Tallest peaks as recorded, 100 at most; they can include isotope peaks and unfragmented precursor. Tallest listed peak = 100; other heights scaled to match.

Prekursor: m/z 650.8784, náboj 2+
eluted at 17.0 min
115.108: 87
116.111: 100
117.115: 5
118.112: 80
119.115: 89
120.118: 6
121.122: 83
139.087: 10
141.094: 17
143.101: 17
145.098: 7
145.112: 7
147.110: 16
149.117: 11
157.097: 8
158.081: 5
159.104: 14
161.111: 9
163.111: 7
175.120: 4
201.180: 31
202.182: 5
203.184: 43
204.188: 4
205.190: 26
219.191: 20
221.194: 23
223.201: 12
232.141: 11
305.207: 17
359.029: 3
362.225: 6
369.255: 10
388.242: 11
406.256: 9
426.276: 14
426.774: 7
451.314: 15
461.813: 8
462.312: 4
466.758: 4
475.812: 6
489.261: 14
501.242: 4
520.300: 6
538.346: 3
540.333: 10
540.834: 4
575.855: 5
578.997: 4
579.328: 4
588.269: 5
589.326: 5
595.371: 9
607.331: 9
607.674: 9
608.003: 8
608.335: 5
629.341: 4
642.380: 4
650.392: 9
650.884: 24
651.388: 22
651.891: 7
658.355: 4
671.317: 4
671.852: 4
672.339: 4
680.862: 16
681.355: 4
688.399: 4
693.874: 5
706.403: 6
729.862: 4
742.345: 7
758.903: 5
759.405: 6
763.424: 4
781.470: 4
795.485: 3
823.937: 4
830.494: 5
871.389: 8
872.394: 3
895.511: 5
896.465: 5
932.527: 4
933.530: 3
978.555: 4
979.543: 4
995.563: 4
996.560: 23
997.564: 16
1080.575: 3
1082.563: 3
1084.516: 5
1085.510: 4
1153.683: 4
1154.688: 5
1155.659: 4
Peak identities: 115.108 (reporter ion) | 116.111 (reporter ion) | 117.115 (reporter ion) | 118.112 (reporter ion) | 119.115 (reporter ion) | 120.118 (reporter ion) | 121.122 (reporter ion) | 406.256 (b(1)+) | 451.314 (y(1)+) | 520.300 (b(2)+) | 538.346 (y(2)+) | 579.328 (a(3)+) | 589.326 (b(3)-H2O+) | 595.371 (y(3)+) | 607.331 (b(3)+) | 608.335 (b(3)+ iso1) | 642.380 (parent-NH3++) | 650.884 (parent++) | 651.388 (parent++ iso1) | 651.891 (parent++ iso2) | 688.399 (b(4)-H2O+) | 706.403 (b(4)+) | 763.424 (b(5)+) | 781.470 (y(5)+) | 895.511 (y(6)+)
Best match: [iTRAQ8plex]-TNSVGSK[iTRAQ8plex] (favoured, 80%)
Observed mass: 1299.742 Da

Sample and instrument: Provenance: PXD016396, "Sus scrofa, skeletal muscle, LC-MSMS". The biological material was derived from Sus scrofa domesticus. Conditions of this sample: run type: fraction series; strain: Duroc x Landrace x Large White crossbred; material: longissimus dorsi skeletal muscle; multiplexed diets: control (1.31% lysine), lysine deficiency (0.83% lysine), lysine rescue, pooled reference; fraction: 10. Digestion was done with trypsin. Mass spectrometer: Orbitrap Fusion. Fragmentation method: HCD.